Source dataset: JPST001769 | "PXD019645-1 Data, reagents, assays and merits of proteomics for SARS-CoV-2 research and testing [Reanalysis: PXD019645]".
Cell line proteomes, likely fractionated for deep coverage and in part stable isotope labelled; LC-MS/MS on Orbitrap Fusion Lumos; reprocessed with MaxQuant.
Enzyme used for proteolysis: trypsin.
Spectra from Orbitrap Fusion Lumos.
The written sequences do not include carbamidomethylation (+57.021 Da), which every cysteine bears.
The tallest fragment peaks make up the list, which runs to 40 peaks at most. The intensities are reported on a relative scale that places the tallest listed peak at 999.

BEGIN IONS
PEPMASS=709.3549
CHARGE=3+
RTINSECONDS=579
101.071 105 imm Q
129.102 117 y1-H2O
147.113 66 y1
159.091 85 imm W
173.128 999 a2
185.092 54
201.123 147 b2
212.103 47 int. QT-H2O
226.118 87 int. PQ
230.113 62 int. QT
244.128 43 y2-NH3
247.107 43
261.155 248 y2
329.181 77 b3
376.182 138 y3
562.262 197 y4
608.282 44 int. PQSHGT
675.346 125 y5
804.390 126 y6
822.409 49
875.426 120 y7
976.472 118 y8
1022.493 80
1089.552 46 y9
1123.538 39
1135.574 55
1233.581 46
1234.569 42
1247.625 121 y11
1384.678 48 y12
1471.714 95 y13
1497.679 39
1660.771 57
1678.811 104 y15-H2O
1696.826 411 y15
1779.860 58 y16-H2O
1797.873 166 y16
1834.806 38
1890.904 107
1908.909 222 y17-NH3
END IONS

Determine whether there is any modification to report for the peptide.
No, none to report.

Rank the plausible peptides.
SIQTPQSHGTLTAELWDNK 0.99

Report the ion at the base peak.
At m/z 173.128 the ion is a2, which denotes the first 2 residues (SI), charge 1+, minus CO.